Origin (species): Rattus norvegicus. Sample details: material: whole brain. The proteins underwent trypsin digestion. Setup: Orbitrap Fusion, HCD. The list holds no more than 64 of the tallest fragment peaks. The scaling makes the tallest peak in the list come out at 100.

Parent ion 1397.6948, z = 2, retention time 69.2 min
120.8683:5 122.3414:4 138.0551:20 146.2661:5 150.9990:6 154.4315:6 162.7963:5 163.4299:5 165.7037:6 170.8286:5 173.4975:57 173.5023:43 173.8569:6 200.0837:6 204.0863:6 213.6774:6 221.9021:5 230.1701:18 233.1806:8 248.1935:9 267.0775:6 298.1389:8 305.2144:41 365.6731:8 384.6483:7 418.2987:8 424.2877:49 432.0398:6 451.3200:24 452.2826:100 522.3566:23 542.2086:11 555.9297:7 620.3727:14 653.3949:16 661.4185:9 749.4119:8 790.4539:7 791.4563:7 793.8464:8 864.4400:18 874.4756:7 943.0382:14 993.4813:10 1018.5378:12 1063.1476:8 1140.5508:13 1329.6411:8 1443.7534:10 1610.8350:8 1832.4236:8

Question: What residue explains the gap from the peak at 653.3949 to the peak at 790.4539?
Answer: The separation is 137.0590, consistent with histidine (H) at residue mass 137.0589.

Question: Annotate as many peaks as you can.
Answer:
* 298.14 = int PAE
* 305.21 = whole tag
* 424.29 = a1
* 451.32 = y1
* 452.28 = b1
* 522.36 = y2
* 542.21 = int PAEDE
* 620.37 = b3
* 653.39 = y3
* 749.41 = b4
* 790.45 = y4
* 791.46 = y4 M+1
* 864.44 = b5
* 993.48 = b6
* 1018.54 = y6
* 1140.55 = b7

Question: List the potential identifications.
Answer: [TMTpro]-FPAEDEFPDLSSHNNHMAK[TMTpro] (0.99)

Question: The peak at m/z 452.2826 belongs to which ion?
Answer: Peak m/z 452.2826 -> b1: the first residue (F), charge 1+.

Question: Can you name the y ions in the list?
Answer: y1, y2, y3, y4 and y6.

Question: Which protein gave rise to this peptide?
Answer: Creatine kinase B-type (Ckb, P07335), residues 14 to 32.